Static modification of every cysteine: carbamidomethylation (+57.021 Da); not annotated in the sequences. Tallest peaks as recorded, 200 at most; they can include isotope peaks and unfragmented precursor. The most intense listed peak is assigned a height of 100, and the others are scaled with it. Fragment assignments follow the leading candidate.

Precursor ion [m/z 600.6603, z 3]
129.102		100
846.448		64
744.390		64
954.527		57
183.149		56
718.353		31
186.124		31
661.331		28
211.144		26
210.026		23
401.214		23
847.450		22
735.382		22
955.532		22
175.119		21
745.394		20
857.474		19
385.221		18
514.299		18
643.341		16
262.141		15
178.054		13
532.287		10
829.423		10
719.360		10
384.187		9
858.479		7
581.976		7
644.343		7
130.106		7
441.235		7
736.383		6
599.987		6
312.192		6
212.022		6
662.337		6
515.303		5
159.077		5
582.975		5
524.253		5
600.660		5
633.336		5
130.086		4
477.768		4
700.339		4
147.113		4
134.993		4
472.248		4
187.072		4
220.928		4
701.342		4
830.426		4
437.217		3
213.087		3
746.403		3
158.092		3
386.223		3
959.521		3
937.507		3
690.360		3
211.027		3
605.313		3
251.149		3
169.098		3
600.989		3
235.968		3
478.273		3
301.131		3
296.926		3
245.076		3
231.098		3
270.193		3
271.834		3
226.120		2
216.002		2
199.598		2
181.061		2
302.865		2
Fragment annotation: 175.119 is y1 +R, 401.214 is y3 +PE, 514.299 is y4 +L, 643.341 is y5 +E, 744.390 is y6 +T, 857.474 is y7 +L, 954.527 is y8 +P, 477.768 is y8²⁺, 270.193 is b2 +RL, 385.221 is b3 +D, 532.287 is b4 +F, 661.331 is b5 +E, 718.353 is b6 +G, 846.448 is b7 +K, 158.092 is y1-NH3, 384.187 is y3-NH3, 937.507 is y8-NH3, 700.339 is b6-H2O, 829.423 is b7-NH3, 633.336 is a5, 690.360 is a6, 600.660 is parent³⁺, 159.077 is int EG-CO, 183.149 is int PL-CO, 186.124 is int GK, 187.072 is int EG, 211.144 is int PL, 213.087 is int TE-H2O, 231.098 is int TE, 312.192 is int PLT, 441.235 is int PLTE, 386.223 is b3 M+1, 478.273 is y8²⁺ M+1, 515.303 is y4 M+1, 600.989 is parent³⁺ M+1, 644.343 is y5 M+1, 662.337 is b5 M+1, 701.342 is b6-H2O M+1, 719.360 is b6 M+1, 745.394 is y6 M+1, 746.403 is y6 M+2, 830.426 is b7-NH3 M+1, 847.450 is b7 M+1, 858.479 is y7 M+1, 955.532 is y8 M+1
Likeliest peptide: RLDFEGKPLTELPER [secure]
Mass error: +0.7 ppm; Share of listed intensity explained: 71%; Backbone bonds with an ion: 12 of 14; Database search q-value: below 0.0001; Protein's organism: Leishmania tarentolae; Observed mass: 1798.959 Da; Order taken from the database: R1-L2, P13-E14

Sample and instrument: Species in the dataset: Leishmania tarentolae and Trypanosoma cruzi cruzi. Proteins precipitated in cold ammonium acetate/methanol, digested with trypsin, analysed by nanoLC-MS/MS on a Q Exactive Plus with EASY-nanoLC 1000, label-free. The peptides come from proteins digested with trypsin.